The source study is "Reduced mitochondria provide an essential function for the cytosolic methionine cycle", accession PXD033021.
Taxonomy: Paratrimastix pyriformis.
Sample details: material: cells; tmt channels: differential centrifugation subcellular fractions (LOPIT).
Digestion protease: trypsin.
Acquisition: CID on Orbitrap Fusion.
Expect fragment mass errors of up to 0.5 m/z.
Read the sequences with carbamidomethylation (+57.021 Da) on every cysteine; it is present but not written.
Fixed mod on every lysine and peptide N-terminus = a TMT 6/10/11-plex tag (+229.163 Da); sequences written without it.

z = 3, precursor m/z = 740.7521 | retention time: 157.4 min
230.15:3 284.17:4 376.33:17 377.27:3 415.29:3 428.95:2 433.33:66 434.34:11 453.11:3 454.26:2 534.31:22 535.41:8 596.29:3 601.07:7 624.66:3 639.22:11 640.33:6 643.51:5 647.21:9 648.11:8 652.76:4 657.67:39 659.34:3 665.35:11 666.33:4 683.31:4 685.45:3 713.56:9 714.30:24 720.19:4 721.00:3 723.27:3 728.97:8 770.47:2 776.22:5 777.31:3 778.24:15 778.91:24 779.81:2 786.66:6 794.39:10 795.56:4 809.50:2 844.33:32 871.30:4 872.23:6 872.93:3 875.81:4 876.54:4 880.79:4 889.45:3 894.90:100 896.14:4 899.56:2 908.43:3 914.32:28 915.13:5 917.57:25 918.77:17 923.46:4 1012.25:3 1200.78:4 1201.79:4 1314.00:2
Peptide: ALLSATMPADILEMTGK
P(correct): 99%
Lower-ranked matches: none
Chemical formula: C92[13C]8H172N20[15N]2O29S2
Precursor mass error: +1.5 ppm
Share of listed intensity explained: 73%
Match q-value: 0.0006
Protein: RNA helicase (PAPYR_2619, A0ABQ8UPS0)
Protein positions: 212-228
Observed mass: 2219.234 Da
Termini: one end was not made by the enzyme
Residues the ladder does not order: A1-A5, P8-D10
Peak assignments: 376.33 y1, 377.27 y1+i, 415.29 y2-H2O, 433.33 y2, 434.34 y2+i, 534.31 y3, 535.41 y3+i, 601.07 b10²⁺, 657.67 b11²⁺, 665.35 y4, 666.33 y4+i, 685.45 b5, 714.30 b12²⁺, 778.91 b13²⁺, 786.66 b6, 794.39 y5, 795.56 y5+i, 844.33 b14²⁺, 894.90 b15²⁺, 899.56 b7-H2O, 914.32 b16-H2O²⁺, 917.57 b7, 918.77 b7+i, 1200.78 b10